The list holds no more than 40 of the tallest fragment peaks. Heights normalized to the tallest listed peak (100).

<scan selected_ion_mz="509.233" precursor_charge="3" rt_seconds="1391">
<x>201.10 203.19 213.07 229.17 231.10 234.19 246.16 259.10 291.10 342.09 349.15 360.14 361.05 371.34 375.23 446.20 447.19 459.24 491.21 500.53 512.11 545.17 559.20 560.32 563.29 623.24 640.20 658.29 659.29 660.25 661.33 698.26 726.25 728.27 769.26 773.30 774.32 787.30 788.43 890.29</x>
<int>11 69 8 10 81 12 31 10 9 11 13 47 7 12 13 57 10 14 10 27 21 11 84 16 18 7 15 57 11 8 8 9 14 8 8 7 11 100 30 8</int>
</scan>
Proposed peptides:
1) RFTASYC[+57.0215]QYSSR (confident, 99%)
Modified residues: carbamidomethylation on C7
Molecular formula: C65H96N20O21S
Calculated monoisotopic mass: 1524.6780 Da
Intensity explained: 20%
Backbone bonds with an ion: 6 of 11
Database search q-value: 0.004
Species: Bacillus subtilis
Order not fixed by the main ion series: R1-T3, A4-S5, S10-R12
Matched peaks:
b3++	203.19
y3	349.15
b4-NH3	459.24
y4	512.11
b5-H2O	545.17
b5	563.29
y5-NH3	623.24
y5	640.20
b6	726.25

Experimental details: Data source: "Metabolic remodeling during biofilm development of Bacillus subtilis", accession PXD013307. Material from Bacillus subtilis subsp. subtilis NCIB 3610 = ATCC 6051 = DSM 10 was analysed. Protein cleavage by trypsin. Frag. method: HCD. MS2 resolution: low (0.5 m/z tolerance).